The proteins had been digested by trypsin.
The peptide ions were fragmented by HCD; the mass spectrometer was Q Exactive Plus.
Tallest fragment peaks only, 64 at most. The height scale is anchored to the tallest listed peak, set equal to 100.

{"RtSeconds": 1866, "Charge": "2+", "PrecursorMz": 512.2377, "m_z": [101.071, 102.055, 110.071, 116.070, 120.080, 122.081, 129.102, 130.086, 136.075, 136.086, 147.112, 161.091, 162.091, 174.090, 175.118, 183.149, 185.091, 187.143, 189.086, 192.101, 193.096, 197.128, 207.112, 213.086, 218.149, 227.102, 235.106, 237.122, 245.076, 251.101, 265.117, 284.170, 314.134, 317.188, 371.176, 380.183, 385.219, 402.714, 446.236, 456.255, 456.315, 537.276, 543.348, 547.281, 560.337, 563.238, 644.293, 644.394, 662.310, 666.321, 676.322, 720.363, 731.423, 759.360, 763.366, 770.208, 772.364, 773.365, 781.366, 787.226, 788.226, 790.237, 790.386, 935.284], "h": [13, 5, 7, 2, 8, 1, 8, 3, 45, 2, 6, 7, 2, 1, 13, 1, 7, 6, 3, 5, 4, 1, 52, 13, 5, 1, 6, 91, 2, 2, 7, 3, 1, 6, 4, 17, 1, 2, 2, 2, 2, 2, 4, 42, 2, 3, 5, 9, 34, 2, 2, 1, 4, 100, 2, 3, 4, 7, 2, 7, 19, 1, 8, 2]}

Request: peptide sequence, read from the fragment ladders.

A neutral mass of 1022.461 Da follows from the precursor at m/z 512.2377 with charge 2+.

Series: y; read from: C-terminus; start: water plus a proton (19.018):
y1 175.118: +156.100 = R
y3 317.188: +142.070 = maybe A + A
y4 446.236: +129.048 = E
y5 547.281: +101.045 = T
y6 662.310: +115.029 = D
y7 759.360: +97.050 = P
Final y -> MH+: 264.11 = perhaps T + Y (order unknown)

That gives [264.11]PDTE[142.070]R; these steps do not settle the rest.

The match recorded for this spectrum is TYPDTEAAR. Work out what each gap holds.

- TY: calculated 264.111, observed 264.11
- AA: calculated 142.074, observed 142.070
The peptide's calculated mass is 1022.467 Da.

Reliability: 0.99
Marked peaks: 102.055 imm. E, 136.075 imm. Y, 175.118 y1, 185.091 internal PD-CO, 213.086 internal PD, 237.122 a2, 265.117 b2, 314.134 internal PDT, 317.188 y3, 371.176 y7-H2O^2, 380.183 y7^2, 446.236 y4, 547.281 y5, 644.293 y6-H2O, 662.310 y6, 759.360 y7